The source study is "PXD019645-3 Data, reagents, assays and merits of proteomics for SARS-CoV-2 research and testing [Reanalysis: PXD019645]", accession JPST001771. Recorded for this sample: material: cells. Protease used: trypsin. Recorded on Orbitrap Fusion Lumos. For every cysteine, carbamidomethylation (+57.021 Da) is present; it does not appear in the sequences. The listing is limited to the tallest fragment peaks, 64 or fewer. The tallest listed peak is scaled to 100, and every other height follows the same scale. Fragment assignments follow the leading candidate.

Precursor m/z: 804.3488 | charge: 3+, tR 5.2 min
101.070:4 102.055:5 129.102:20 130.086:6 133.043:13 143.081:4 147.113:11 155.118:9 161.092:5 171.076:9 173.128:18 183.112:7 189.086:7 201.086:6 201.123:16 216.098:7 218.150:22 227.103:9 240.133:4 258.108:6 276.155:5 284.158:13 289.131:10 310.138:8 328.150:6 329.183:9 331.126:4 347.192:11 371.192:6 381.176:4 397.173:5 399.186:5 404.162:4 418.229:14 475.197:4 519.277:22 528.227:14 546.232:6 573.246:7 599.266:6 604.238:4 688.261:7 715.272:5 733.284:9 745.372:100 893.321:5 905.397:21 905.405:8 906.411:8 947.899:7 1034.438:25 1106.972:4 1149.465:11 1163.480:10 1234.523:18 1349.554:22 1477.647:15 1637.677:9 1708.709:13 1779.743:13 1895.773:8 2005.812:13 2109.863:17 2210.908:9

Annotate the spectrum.
147.113 y1, 218.150 y2, 347.192 y3, 418.229 y4, 519.277 y5, 745.372 y7, 905.405 y8, 1034.438 y9, 1163.480 y10, 1234.523 y11, 1349.554 y12, 1477.647 y13, 1637.677 y14, 1708.709 y15, 1779.743 y16, 947.899 y17^2, 2109.863 y19, 2210.908 y20, 1149.465 y21^2, 201.123 b2, 129.102 y1-H2O, 130.086 y1-NH3, 329.183 y3-H2O, 573.246 y10-H2O^2, 2005.812 y18-NH3, 183.112 b2-H2O, 284.158 b3-H2O, 371.192 b4-H2O, 173.128 a2, 143.081 int AA, 161.092 int ST-CO, 171.076 int ST-H2O, 189.086 int ST, 201.086 int AE, 216.098 int SQ, 227.103 int PE, 258.108 int DAA, 289.131 int CK, 310.138 int PET-H2O, 328.150 int PET, 331.126 int SQD, 399.186 int PETA, 404.162 int CKD, 475.197 int ACKD, 528.227 int PETAE, 599.266 int PETAEA, 101.070 immonium Q, 102.055 immonium E, 133.043 immonium C(cam), 906.411 y8 isotope

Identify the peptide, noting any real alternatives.
LSTSQDAACKDAEECPETAEAK
Estimated probability: 99%
Could also be: none

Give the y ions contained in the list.
y1, y2, y3, y4, y5, y7, y8, y9, y10, y11, y12, y13, y14, y15, y16, y17, y19, y20 and y21.